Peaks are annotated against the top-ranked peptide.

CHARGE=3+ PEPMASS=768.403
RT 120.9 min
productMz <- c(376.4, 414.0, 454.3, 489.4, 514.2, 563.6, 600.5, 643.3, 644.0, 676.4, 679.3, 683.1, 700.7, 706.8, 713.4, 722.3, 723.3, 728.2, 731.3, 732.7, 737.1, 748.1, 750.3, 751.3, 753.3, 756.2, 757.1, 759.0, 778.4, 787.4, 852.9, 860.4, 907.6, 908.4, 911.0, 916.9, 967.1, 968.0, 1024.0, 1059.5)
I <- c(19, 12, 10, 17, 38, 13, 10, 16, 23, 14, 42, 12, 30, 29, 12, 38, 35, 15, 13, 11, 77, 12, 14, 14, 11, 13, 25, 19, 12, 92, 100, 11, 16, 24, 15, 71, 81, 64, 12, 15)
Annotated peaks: y1 (376.4) | y5++ (414.0) | b5-H2O (454.3) | y2 (489.4) | y7++ (514.2) | y8++ (563.6) | b6 (600.5) | y9++ (643.3) | y10++ (679.3) | b13++ or y16+++ (683.1) | b7-H2O or y11-H2O++ (713.4) | y11++ (722.3) | b7 (731.3) | y12++ (787.4) | y13++ (852.9) | b8 (860.4) | y14++ (916.9) | y15++ (967.1) | y17++ (1059.5)
Candidate: VSALTQMESAC[+57.0215]VSIHEALK[+229.1629] - almost certain
Mods: carbamidomethylation on C11 and a TMT 6/10/11-plex tag on K19
Formula: C95[13C]4H168N25[15N]O32S2
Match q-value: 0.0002
Protein match: Transmembrane emp24 domain-containing protein 7 (Tmed7, D3YZZ5)
Residues: 141-159
Protein's organism: Mus musculus
Residues the ladder does not order: V1-S2, A3-L4, S13-I14, H15-A17

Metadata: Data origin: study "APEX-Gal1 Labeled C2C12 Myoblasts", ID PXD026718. The sample comes from Mus musculus. Recorded for this sample: strain: C2C12; material: myoblast cells; treatment: APEX-galectin-1 proximity labeling; extract: streptavidin enrichment of biotinylated proteins. The proteins had been digested by trypsin. Spectra from Orbitrap Fusion, fragmentation method CID. Fragment masses are of low resolution, good to about 0.5 m/z.